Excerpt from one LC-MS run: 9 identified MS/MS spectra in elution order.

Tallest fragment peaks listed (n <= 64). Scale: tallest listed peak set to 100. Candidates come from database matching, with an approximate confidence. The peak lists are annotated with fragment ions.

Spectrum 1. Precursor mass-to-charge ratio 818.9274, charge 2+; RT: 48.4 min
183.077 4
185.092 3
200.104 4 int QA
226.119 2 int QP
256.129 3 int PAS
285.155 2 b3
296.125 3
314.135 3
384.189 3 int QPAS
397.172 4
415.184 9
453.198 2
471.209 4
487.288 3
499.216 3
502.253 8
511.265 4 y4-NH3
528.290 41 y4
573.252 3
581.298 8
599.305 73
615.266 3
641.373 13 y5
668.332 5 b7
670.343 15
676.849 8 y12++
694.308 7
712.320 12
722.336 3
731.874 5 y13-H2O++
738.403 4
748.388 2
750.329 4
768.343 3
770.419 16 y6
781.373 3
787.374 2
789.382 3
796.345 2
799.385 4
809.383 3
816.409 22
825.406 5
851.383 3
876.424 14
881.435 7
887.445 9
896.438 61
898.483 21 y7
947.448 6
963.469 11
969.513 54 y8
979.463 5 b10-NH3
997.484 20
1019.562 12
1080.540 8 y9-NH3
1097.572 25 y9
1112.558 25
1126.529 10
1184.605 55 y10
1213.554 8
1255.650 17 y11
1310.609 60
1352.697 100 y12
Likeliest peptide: VGQPASQAQELPQQR (99%)
Share of listed intensity explained: 45%
Order not fixed by the main ion series: V1-Q3, P12-R15

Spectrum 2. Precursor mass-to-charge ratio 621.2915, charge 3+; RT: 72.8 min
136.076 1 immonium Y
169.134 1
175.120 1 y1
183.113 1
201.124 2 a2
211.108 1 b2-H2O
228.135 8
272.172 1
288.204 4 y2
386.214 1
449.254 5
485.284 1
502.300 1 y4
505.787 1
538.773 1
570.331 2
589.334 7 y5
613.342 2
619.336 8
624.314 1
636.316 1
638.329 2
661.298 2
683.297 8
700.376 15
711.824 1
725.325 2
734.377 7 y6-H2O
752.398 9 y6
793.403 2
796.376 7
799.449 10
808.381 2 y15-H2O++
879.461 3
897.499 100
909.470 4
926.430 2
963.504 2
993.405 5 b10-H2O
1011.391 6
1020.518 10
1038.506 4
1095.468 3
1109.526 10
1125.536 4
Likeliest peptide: DLEEEHGGSGVYSVDLR (90%)
Share of listed intensity explained: 15%
Order not fixed by the main ion series: D1-V11, V14-D15

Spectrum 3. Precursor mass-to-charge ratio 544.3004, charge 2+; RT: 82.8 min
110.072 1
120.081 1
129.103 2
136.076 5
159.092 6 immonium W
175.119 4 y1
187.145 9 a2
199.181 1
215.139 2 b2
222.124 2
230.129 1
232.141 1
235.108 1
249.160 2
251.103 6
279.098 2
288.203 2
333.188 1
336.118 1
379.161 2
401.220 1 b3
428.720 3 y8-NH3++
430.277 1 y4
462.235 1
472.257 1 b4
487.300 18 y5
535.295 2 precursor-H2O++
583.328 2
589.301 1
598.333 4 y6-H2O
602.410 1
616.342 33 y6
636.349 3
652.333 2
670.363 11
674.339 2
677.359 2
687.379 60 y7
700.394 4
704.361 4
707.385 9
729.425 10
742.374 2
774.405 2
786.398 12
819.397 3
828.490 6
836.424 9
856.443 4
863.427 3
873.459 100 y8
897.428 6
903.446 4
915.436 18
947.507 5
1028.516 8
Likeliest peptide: TLWAEGGVVR (99%)
Share of listed intensity explained: 60%
Order not fixed by the main ion series: T1-L2, G7-V9

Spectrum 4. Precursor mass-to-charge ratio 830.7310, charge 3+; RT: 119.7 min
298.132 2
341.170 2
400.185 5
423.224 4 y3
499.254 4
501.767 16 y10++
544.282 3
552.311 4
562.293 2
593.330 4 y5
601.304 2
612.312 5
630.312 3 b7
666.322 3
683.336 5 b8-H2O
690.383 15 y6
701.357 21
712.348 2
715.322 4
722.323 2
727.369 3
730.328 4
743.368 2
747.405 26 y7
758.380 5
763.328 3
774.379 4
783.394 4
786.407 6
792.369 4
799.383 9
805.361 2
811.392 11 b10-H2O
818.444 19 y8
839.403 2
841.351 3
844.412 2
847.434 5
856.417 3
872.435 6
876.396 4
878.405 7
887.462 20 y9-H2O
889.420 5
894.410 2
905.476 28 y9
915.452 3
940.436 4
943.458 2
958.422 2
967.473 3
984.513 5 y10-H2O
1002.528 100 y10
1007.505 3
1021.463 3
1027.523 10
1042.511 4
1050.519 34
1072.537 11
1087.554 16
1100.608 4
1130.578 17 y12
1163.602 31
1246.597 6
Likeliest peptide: GDSLTGVAGASGEEEGAPSAGPGLFEK (90%)
Share of listed intensity explained: 49%
Order not fixed by the main ion series: G1-V7, A8-E15, G16-A17, G23-L24, F25-K27

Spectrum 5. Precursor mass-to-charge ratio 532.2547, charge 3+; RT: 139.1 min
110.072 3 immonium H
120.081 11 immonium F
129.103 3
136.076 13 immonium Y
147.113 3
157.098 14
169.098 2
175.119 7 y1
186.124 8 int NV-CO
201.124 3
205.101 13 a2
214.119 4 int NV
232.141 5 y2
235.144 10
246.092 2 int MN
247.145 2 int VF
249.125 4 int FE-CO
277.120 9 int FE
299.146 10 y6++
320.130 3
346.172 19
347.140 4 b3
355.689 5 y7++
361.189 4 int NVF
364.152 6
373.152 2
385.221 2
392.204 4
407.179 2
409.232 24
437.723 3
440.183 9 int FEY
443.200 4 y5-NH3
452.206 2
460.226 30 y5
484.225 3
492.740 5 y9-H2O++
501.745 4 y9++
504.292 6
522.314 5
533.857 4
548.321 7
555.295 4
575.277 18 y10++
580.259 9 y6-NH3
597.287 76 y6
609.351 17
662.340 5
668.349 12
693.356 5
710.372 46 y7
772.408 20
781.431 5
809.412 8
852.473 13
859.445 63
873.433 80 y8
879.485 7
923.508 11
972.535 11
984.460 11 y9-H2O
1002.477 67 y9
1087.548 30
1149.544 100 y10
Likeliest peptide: TMNVFEYIHNGGGR (99%)
Share of listed intensity explained: 62%
Order not fixed by the main ion series: T1-N3, N10-G12

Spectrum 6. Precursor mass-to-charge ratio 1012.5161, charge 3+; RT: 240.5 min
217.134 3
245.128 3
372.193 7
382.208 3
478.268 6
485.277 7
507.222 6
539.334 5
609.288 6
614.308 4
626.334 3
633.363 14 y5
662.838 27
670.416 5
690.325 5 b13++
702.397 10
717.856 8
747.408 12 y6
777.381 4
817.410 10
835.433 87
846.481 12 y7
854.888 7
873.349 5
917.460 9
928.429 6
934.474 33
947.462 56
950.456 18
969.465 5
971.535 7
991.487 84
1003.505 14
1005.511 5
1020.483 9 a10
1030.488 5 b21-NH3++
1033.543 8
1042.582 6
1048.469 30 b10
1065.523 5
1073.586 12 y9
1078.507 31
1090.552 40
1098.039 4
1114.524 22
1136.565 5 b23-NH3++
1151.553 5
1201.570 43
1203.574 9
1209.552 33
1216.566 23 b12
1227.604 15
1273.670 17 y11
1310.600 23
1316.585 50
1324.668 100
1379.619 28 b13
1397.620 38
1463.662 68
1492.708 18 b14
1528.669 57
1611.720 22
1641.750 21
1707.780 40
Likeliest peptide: AGFAEADRETPAYLGGGVAENLVNPEFLK (90%)
Share of listed intensity explained: 15%
Order not fixed by the main ion series: A1-T10, P11-A12, G15-V18, A19-E20, N21-L22, P25-K29

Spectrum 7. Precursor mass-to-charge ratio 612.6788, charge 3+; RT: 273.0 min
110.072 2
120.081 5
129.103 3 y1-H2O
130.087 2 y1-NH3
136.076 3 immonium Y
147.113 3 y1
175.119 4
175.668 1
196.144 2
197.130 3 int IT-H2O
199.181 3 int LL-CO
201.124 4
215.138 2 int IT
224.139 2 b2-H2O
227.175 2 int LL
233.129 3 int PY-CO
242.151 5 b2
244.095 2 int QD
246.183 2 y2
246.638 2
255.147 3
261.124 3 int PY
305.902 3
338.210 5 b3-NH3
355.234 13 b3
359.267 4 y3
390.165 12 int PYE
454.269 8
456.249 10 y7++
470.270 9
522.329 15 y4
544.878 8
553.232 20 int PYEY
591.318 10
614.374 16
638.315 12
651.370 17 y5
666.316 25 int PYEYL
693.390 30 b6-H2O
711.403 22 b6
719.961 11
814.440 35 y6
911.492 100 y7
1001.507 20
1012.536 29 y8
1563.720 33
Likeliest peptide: QLLLQDITPYEYLVK (99%)
Share of listed intensity explained: 71%
Order not fixed by the main ion series: Q1-L2, L4-D6

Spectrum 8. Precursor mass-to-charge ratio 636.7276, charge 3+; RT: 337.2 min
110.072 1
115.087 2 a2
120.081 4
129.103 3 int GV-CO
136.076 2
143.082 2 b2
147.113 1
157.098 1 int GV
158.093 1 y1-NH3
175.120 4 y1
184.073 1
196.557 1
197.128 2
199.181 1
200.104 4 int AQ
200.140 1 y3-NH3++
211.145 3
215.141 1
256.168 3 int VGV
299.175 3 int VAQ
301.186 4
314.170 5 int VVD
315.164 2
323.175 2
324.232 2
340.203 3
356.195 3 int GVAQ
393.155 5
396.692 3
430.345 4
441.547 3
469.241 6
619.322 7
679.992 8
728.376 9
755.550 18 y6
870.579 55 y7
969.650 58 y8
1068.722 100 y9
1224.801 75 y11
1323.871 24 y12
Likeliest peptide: AASGVAQVGVVVDLLLLKR (90%)
Share of listed intensity explained: 83%
Order not fixed by the main ion series: S3-Q7, G9-V10, L14-K18

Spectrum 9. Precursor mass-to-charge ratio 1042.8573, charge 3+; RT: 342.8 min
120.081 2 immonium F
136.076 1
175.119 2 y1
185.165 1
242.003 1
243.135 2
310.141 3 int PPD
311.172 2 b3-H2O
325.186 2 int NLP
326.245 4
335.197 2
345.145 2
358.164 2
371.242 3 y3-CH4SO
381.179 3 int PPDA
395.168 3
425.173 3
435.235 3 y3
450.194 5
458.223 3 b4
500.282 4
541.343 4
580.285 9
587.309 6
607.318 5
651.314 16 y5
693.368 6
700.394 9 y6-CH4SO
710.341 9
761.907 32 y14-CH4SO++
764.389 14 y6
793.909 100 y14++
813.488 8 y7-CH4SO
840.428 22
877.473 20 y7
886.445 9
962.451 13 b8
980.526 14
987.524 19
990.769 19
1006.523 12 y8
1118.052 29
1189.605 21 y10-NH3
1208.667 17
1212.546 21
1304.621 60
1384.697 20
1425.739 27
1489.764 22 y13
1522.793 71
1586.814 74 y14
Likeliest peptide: ISQEFTQQFFGNLPPDASLEILTDM(ox)LR (90%)
Share of listed intensity explained: 48%
Order not fixed by the main ion series: I1-E4, F5-Q8, F9-L13, P15-L19, T23-D24, M25-L26

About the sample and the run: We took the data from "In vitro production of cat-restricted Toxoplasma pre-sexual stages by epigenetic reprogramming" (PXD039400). Species listed for the study: Homo sapiens and Toxoplasma gondii RH. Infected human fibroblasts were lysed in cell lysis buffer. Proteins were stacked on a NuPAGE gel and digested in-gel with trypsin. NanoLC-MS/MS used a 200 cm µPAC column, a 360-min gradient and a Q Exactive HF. Sample conditions: strain: RH AP2XII-1 mAID / AP2XI-2 mAID; material: infected human foreskin fibroblast cells; genotype: AP2XII-1 and AP2XI-2 conditional double knockdown (auxin-inducible degron); treatment: indole-3-acetic acid (AP2 depletion); time: 48 h; medium: DMEM with 10% fetal bovine serum. Digestion protease: trypsin. The experiment used Q Exactive HF as its mass spectrometer.